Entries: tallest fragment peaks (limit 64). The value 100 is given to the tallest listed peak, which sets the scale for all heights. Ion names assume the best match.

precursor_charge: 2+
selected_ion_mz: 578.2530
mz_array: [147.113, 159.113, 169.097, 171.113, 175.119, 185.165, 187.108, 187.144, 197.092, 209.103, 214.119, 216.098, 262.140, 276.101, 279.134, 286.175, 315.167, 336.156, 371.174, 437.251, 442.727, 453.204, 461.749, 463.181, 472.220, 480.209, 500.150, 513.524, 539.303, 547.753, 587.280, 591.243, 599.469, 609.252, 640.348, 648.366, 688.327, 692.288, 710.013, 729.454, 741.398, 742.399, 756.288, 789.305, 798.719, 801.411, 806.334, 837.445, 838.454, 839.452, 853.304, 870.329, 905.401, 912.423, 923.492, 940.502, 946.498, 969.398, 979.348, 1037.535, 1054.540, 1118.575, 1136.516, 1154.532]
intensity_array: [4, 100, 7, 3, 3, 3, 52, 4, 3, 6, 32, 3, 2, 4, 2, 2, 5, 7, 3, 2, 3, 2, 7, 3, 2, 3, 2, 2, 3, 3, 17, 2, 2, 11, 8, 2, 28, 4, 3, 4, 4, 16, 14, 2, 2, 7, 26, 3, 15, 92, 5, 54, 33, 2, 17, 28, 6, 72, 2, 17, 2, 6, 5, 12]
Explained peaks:
147.11 y1
159.11 a2
169.10 b2-18
187.11 b2
214.12 internal-VN
262.14 y2
286.18 b3
463.18 y3-17
480.21 y3
591.24 y4-18
609.25 y4
692.29 y5-64
756.29 y5
806.33 y6-64
853.30 y6-17
870.33 y6
905.40 y7-64
969.40 y7
Rank 1: SVVNM(ox)EW(diox)DK, 0.90
Modifications: oxidation on M5 and dioxidation on W7 | Formula: C48H74N12O19S | Calculated mass: 1154.4914 Da | Precursor error: +0.0 ppm | Matched intensity: 53% | Organism: Mus musculus

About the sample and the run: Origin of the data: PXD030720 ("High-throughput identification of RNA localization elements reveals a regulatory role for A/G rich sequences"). The sample was prepared from Mus musculus. Sample details: material: RNA pull-down eluate from differentiated neuronal cell lysate; extract: desthiobiotinylated RNA affinity purification. Proteolysis was carried out with trypsin. The instrument was Q Exactive HF. The software merged each recognised isotope cluster into one peak at charge 1.